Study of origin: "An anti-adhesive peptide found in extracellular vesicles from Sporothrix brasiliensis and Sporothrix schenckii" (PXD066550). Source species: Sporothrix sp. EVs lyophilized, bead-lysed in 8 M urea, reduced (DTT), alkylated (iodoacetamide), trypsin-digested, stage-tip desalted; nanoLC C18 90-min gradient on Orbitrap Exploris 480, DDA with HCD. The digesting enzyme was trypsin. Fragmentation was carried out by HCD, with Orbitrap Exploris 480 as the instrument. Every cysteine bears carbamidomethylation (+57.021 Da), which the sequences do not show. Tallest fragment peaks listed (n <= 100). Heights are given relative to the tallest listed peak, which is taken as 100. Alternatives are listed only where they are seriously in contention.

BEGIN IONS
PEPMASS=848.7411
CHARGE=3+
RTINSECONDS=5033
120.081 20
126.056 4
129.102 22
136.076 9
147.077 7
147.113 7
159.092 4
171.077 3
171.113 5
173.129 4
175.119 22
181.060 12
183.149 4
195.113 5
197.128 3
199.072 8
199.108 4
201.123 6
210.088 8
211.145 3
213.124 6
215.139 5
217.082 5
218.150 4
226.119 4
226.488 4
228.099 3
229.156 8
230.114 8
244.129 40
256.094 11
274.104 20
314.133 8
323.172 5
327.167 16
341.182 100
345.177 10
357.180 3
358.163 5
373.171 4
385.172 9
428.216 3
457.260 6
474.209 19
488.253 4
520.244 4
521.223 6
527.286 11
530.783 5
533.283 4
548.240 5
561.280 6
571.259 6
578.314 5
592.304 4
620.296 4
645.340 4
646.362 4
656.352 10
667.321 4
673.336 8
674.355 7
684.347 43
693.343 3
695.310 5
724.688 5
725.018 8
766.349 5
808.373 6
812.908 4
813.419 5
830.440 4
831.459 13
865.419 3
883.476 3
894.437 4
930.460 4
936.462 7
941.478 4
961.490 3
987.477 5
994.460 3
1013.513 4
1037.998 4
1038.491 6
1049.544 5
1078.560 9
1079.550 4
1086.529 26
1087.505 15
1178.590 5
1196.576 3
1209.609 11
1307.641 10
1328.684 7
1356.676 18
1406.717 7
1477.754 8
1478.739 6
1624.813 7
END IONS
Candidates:
1. ESGVPTDAYFAVEEIKDDGTTTAK, 99%
Modifications: none
Monoisotopic mass: 2543.1915 Da
Precursor mass error: +3.9 ppm
Share of listed intensity explained: 48%
Cleavages seen: 18 of 23
Assignments:
ion	m/z
Imm-F	120.081
y1-H2O	129.102
Imm-Y	136.076
y1	147.113
b2-H2O	199.072
y2-NH3	201.123
b2	217.082
y2	218.150
internal SGV-H2O	226.119
internal SGV	244.129
b3-H2O	256.094
b3	274.104
internal PTD	314.133
internal SGVP	341.182
a4	345.177
internal VEE	358.163
b4	373.171
internal PTDA	385.172
internal PTDAY	548.240
y6-NH3	561.280
y6	578.314
y7	693.343
y8	808.373
y15²⁺	812.908
y16²⁺	894.437
y9	936.462
y18²⁺	987.477
y19²⁺	1037.998
y19²⁺ 13C	1038.491
y10	1049.544
y20²⁺	1086.529
y11	1178.590
y12	1307.641
y13	1406.717
y14	1477.754
y15	1624.813